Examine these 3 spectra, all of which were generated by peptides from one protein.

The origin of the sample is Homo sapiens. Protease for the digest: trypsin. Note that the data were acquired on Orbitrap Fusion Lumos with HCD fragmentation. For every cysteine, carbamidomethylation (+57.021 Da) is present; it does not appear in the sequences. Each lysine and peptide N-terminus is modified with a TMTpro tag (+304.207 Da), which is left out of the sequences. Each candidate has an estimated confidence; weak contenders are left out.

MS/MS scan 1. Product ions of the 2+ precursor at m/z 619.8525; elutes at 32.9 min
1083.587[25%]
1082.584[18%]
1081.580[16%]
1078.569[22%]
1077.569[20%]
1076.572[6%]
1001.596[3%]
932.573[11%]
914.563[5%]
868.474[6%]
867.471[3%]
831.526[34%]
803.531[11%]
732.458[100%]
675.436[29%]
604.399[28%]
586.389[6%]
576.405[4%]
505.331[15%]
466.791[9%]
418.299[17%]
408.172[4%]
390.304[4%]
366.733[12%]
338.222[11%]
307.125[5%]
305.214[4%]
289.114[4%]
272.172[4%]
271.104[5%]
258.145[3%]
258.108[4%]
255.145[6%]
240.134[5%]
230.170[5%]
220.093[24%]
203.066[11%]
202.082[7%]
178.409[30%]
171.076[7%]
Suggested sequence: ISVAGVTSSN 99%
Assignments:
1083.587[25%] <?>
1082.584[18%] <?>
1081.580[16%] <?>
1078.569[22%] <?>
1077.569[20%] <?>
1076.572[6%] <?>
1001.596[3%] <b8-H2O+>
932.573[11%] <b7+>
914.563[5%] <b7-H2O+>
868.474[6%] <?>
867.471[3%] <?>
831.526[34%] <b6+>
803.531[11%] <a6+>
732.458[100%] <b5+>
675.436[29%] <b4+>
604.399[28%] <b3+>
586.389[6%] <b3-H2O+>
576.405[4%] <a3+>
505.331[15%] <b2+>
466.791[9%] <?>
418.299[17%] <b1+>
408.172[4%] <y4+>
390.304[4%] <a1+>
366.733[12%] <?>
338.222[11%] <?>
307.125[5%] <y3+>
305.214[4%] <cleaved tag>
289.114[4%] <y3-H2O+>
272.172[4%] <?>
271.104[5%] <?>
258.145[3%] <int(SVA)>
258.108[4%] <?>
255.145[6%] <?>
240.134[5%] <int(SVA-H2O)>
230.170[5%] <?>
220.093[24%] <y2+>
203.066[11%] <y2-NH3+>
202.082[7%] <y2-H2O+>
178.409[30%] <?>
171.076[7%] <?>

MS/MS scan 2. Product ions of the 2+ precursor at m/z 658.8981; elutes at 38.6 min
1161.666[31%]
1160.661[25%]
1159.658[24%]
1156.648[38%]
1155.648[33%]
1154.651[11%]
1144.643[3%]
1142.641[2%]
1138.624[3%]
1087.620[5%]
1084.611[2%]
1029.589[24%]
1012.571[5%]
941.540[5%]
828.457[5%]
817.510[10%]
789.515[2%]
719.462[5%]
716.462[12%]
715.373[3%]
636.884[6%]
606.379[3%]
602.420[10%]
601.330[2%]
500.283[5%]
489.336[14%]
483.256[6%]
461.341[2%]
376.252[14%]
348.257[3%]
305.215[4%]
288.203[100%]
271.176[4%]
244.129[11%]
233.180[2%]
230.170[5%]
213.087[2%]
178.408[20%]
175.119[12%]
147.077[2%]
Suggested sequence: AILNTPDLR 99%
Assignments:
1161.666[31%] <?>
1160.661[25%] <?>
1159.658[24%] <?>
1156.648[38%] <?>
1155.648[33%] <?>
1154.651[11%] <?>
1144.643[3%] <?>
1142.641[2%] <?>
1138.624[3%] <?>
1087.620[5%] <?>
1084.611[2%] <?>
1029.589[24%] <b7+>
1012.571[5%] <b7-NH3+>
941.540[5%] <y8+>
828.457[5%] <y7+>
817.510[10%] <b5+>
789.515[2%] <a5+>
719.462[5%] <?>
716.462[12%] <b4+>
715.373[3%] <y6+>
636.884[6%] <?>
606.379[3%] <?>
602.420[10%] <b3+>
601.330[2%] <y5+>
500.283[5%] <y4+>
489.336[14%] <b2+>
483.256[6%] <y4-NH3+>
461.341[2%] <a2+>
376.252[14%] <b1+>
348.257[3%] <a1+>
305.215[4%] <cleaved tag>
288.203[100%] <y2+>
271.176[4%] <y2-NH3+>
244.129[11%] <?>
233.180[2%] <?>
230.170[5%] <?>
213.087[2%] <int(PD)>
178.408[20%] <?>
175.119[12%] <y1+>
147.077[2%] <?>

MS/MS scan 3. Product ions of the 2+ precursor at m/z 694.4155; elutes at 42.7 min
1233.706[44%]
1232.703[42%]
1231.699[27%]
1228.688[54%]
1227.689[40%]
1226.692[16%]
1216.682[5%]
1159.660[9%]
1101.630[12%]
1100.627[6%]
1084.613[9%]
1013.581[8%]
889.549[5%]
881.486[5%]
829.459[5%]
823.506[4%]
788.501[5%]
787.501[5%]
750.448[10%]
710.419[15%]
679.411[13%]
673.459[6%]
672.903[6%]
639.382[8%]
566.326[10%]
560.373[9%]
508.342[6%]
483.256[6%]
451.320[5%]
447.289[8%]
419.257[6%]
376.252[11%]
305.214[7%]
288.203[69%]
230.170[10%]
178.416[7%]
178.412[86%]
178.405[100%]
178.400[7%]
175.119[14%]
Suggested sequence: AAILNTPDLR 99%
Assignments:
1233.706[44%] <?>
1232.703[42%] <?>
1231.699[27%] <?>
1228.688[54%] <?>
1227.689[40%] <?>
1226.692[16%] <?>
1216.682[5%] <?>
1159.660[9%] <?>
1101.630[12%] <?>
1100.627[6%] <b8+>
1084.613[9%] <?>
1013.581[8%] <?>
889.549[5%] <?>
881.486[5%] <?>
829.459[5%] <?>
823.506[4%] <?>
788.501[5%] <b5+ isotope>
787.501[5%] <b5+>
750.448[10%] <?>
710.419[15%] <?>
679.411[13%] <?>
673.459[6%] <b4+>
672.903[6%] <?>
639.382[8%] <?>
566.326[10%] <?>
560.373[9%] <b3+>
508.342[6%] <?>
483.256[6%] <y4-NH3+>
451.320[5%] <?>
447.289[8%] <b2+>
419.257[6%] <?>
376.252[11%] <b1+>
305.214[7%] <cleaved tag>
288.203[69%] <y2+>
230.170[10%] <?>
178.416[7%] <?>
178.412[86%] <?>
178.405[100%] <?>
178.400[7%] <?>
175.119[14%] <y1+>

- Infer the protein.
  Aspartate aminotransferase, mitochondrial (GOT2, P00505).

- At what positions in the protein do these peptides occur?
  AAILNTPDLR (328-337), AILNTPDLR (329-337), ISVAGVTSSN (408-417).

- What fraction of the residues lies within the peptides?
  Residue count: 20 covered of 430 total (5%).